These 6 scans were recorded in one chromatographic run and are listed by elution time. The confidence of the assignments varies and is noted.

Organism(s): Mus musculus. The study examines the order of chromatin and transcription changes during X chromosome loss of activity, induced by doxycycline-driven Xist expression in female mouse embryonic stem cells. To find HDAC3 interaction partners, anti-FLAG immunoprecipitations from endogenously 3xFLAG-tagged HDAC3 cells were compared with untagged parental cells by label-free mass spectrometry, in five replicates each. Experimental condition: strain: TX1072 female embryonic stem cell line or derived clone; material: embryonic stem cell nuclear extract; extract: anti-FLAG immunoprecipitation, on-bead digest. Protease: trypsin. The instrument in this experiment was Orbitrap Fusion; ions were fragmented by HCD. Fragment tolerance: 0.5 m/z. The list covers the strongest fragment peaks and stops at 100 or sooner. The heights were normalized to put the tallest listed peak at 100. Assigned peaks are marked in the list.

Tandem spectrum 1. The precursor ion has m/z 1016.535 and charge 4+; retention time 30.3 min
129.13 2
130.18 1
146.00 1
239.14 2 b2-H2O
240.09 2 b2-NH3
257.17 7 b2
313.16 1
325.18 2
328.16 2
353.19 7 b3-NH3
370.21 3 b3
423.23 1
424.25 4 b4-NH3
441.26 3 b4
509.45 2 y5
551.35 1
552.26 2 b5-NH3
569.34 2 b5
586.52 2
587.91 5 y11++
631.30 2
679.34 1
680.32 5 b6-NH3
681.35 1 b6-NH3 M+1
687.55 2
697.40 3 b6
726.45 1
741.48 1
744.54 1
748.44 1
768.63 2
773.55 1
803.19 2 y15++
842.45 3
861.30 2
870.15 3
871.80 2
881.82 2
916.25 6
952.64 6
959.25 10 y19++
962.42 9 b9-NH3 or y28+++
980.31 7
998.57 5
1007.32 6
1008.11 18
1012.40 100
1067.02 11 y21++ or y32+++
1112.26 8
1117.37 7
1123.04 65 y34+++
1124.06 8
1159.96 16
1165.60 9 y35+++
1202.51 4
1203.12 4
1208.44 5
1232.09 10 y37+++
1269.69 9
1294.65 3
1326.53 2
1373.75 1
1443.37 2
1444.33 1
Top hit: QQLAQQPANGAAPLKEDAVSKGPSAPFVSPHSSTRPPPAK at M+1
Estimated confidence: 0.70
Lower-ranked matches: QQLAQQPAN[Deamidated]GAAPLKEDAVSKGPSAPFVSPHSSTRPPPAK (prob. 0.15)
Neutral mass: 4062.111 Da (M+1 peak)

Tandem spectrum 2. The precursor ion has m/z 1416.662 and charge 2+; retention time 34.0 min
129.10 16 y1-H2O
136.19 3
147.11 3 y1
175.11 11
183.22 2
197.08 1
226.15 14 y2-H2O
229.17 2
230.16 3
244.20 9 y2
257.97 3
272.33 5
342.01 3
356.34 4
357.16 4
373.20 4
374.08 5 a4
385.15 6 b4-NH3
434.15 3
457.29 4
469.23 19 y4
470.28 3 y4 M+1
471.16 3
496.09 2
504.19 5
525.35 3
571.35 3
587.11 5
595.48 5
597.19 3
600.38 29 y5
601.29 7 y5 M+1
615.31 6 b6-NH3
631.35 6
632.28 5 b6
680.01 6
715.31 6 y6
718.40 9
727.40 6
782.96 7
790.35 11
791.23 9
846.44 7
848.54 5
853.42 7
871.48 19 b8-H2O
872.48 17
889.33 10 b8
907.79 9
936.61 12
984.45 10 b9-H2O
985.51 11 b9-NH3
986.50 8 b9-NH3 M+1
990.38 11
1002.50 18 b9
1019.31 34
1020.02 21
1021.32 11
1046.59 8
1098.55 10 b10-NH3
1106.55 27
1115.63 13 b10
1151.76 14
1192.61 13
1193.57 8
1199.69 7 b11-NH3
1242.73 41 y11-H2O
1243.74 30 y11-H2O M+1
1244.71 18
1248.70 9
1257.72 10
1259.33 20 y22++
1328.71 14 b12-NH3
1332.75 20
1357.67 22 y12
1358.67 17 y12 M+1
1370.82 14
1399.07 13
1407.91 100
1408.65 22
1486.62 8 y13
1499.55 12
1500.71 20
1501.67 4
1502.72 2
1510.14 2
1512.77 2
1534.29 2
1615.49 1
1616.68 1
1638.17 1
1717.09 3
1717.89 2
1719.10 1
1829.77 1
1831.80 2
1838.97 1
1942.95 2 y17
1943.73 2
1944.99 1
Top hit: QADSETKEIITEEPSEEEADMPKPK at M+1
Estimated confidence: 0.99
Lower-ranked matches: none found
Mods: none
Molecular formula: C118H191N29O49S
Calculated monoisotopic mass: 2830.3066 Da
Neutral mass: 2831.309 Da (M+1 peak)
Order taken from the database: Q1-D3, S4-T6, K7-E8, T11-E12, P14-A19, P22-K23

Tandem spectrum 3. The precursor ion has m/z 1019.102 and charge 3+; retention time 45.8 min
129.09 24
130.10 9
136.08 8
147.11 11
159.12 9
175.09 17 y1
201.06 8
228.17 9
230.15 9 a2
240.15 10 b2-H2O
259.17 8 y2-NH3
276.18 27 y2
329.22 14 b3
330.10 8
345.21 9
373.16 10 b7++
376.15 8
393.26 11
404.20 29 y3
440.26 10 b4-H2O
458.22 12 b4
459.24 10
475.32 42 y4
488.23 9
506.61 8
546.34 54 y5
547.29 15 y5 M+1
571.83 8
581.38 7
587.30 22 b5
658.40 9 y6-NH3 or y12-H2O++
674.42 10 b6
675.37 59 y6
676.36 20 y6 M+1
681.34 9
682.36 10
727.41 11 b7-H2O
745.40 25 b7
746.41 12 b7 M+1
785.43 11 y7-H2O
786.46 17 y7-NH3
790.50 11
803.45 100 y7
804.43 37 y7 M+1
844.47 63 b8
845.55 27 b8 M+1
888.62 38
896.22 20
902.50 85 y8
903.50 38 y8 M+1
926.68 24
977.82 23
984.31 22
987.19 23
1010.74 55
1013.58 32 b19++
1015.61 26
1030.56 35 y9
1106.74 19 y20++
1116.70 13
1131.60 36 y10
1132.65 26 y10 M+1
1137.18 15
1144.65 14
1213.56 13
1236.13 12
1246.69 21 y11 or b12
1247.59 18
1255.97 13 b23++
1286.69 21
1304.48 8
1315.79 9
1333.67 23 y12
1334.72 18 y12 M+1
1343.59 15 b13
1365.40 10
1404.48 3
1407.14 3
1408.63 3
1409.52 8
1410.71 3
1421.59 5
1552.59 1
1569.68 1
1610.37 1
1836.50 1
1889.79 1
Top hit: KEAEESAVCAVED[Dehydrated]M[Oxidation]ECSDTQVQEAAQTR
Estimated confidence: 0.35
Lower-ranked matches: KEAEESAVCAVE[Dehydrated]DM[Oxidation]ECSDTQVQEAAQTR (prob. 0.20); KEAEESAVCAVEDM[Oxidation]E[Dehydrated]CSDTQVQEAAQTR (prob. 0.20)
Neutral mass: 3054.284 Da

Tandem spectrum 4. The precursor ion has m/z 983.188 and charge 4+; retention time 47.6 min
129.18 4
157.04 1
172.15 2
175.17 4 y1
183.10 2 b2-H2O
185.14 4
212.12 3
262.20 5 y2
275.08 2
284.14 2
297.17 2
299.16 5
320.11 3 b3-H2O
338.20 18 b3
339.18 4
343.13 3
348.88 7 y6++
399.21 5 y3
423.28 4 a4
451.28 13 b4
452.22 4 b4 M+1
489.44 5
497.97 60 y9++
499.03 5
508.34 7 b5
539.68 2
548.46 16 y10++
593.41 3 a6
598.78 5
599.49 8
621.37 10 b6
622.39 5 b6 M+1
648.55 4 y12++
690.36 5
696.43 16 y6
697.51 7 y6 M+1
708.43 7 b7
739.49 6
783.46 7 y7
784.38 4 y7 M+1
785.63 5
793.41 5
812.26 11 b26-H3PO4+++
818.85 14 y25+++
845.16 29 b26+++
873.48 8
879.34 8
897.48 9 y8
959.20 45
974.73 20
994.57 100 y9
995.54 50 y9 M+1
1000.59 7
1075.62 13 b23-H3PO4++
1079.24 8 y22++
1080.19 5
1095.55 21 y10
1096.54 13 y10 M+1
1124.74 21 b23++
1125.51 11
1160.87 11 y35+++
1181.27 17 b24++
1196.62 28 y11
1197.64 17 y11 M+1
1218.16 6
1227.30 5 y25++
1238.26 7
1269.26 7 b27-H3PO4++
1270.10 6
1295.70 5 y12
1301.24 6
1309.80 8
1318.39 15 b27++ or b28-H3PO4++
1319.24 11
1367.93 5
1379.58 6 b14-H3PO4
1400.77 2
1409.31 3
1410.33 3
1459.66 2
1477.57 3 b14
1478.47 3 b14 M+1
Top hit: AEHLGLSGADS[Phospho]DEDPAKSASGGDLNGCVTTPNSPSLHSR
Estimated confidence: 0.55
Lower-ranked matches: AEHLGLS[Phospho]GADSDEDPAKSASGGDLNGCVTTPNSPSLHSR (prob. 0.35)
Neutral mass: 3928.723 Da

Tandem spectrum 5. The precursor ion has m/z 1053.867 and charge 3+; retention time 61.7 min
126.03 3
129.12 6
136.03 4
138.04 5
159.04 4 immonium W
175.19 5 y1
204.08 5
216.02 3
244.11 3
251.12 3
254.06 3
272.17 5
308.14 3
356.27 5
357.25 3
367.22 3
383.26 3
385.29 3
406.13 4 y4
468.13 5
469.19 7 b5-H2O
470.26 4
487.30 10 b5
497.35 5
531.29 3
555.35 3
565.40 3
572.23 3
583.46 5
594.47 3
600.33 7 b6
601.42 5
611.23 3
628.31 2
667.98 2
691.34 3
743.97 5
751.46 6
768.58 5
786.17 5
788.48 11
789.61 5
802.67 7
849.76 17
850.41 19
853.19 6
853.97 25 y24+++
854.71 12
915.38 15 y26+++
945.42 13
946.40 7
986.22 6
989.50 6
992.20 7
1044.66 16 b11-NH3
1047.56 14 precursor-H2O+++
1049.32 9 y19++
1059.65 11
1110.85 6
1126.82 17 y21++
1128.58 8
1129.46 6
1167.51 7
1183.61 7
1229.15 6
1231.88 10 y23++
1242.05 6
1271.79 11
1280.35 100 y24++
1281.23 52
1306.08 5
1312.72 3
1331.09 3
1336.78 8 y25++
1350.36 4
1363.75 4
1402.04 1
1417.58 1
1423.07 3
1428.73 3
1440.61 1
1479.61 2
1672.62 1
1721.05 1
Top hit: ISQSALPPLPGSPAIQVNGEWETHKDSSGR at M+1
Estimated confidence: 0.85
Lower-ranked matches: none found
Mods: none
Molecular formula: C137H216N40O46
Calculated monoisotopic mass: 3157.5792 Da
Neutral mass: 3158.579 Da (M+1 peak)
Order taken from the database: I1-S4, P8-L9, P10-G11, S12-D26, S27-G29

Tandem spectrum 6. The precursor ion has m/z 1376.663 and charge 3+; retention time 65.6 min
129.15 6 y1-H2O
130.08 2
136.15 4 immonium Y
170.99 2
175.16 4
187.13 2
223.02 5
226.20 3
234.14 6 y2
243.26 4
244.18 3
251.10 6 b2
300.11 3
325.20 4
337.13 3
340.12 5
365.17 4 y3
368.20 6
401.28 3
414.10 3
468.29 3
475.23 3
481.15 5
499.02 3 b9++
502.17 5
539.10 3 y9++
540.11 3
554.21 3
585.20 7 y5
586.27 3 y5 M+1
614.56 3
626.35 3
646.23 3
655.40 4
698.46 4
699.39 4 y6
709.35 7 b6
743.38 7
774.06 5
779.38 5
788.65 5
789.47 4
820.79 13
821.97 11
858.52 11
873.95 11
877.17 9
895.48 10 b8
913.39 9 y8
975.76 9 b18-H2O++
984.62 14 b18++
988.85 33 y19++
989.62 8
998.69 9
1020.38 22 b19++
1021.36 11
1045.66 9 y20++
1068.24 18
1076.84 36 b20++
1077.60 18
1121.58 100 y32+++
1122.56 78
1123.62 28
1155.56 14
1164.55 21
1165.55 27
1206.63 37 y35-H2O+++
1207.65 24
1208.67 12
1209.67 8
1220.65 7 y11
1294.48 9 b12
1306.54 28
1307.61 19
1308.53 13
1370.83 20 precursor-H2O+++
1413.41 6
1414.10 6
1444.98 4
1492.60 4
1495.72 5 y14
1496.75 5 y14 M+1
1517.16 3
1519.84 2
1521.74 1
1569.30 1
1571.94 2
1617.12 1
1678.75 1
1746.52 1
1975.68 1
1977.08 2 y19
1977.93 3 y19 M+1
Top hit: SYENKSGETQAVDKTDTIAIPN[Deamidated]GVITSSSGYITNGYMSK
Estimated confidence: 0.80
Lower-ranked matches: SYENKSGETQAVDKTDTIAIPNGVITSSSGYITNGYMSK at M+1 (prob. 0.05)
Neutral mass: 4126.967 Da